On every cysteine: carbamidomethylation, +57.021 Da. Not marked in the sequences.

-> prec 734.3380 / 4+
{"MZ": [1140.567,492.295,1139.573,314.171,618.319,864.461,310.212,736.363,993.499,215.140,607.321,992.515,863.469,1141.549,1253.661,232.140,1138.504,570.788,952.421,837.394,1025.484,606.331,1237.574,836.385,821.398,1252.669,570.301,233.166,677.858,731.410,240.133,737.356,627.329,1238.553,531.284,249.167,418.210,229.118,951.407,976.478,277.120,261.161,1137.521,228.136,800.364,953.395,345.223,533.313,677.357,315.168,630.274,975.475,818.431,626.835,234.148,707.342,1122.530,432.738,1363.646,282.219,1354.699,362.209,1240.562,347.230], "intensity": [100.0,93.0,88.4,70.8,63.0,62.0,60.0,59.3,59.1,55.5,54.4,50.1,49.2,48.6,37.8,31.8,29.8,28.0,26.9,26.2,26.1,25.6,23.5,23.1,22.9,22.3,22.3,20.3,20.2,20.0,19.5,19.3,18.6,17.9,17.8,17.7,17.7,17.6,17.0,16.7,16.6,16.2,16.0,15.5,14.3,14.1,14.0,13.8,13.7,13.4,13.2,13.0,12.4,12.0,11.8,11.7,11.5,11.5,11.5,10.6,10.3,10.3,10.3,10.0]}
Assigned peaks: y3 at 418.210, y4 at 531.284, y5 at 618.319, y6 at 731.410, b13²⁺ at 800.364
Possible peptides:
1. IYEKDDFRGQMSEITDDCLSLQDR (possible)
Observed mass: 2933.323 Da

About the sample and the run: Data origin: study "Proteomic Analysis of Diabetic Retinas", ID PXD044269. Species sampled: Mus musculus. Protein cleavage by trypsin. The mass spectrometer used was LTQ Orbitrap Velos, with HCD as the fragmentation method.